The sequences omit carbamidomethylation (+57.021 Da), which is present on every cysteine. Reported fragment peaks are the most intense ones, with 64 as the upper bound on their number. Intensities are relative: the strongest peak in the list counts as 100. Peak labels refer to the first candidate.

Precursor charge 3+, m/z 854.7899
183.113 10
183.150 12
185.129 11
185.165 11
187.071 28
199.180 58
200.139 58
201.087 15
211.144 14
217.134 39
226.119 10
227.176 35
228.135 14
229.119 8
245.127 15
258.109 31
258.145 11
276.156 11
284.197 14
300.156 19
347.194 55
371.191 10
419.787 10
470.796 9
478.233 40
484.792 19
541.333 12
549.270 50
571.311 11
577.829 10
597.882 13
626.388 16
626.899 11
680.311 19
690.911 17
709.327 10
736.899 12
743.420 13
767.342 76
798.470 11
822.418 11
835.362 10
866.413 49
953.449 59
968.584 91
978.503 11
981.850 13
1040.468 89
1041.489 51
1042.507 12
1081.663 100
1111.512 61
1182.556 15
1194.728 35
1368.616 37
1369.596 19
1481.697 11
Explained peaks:
276.156  y2
347.194  y3
478.233  y4
549.270  y5
680.311  y6
767.342  y7
866.413  y8
953.449  y9
1040.468  y10
1111.512  y11
1182.556  y12
1368.616  y14
1481.697  y15
227.176  b2
571.311  b5
798.470  b7
968.584  b9
484.792  b9 2+
1081.663  b10
541.333  b10 2+
597.882  b11 2+
626.388  b12 2+
690.911  b13 2+
258.145  y2-H2O
199.180  a2
185.129  internal-AI
187.071  internal-GE
201.087  internal-EA
258.109  internal-GEA
284.197  internal-VAI
300.156  internal-LGE
371.191  internal-LGEA
ID: LITQDKVVAILGEAASSVSMAMAEK
Probability correct: 0.99
Lower-ranked matches: none
PTMs: none
Error: +1.3 ppm
Bonds covered: 18 of 24
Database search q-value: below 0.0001
Source protein: Receptor family ligand-binding protein (MXAN_1151, Q1DD62)
Measured neutral mass: 2561.348 Da

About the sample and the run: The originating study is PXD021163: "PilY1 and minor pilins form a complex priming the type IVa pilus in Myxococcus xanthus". The sample was obtained from Myxococcus xanthus DK 1622. Experimental condition: strain: DK1622 derivative. Proteins were proteolysed with trypsin. Mass spectrometer used: Q Exactive.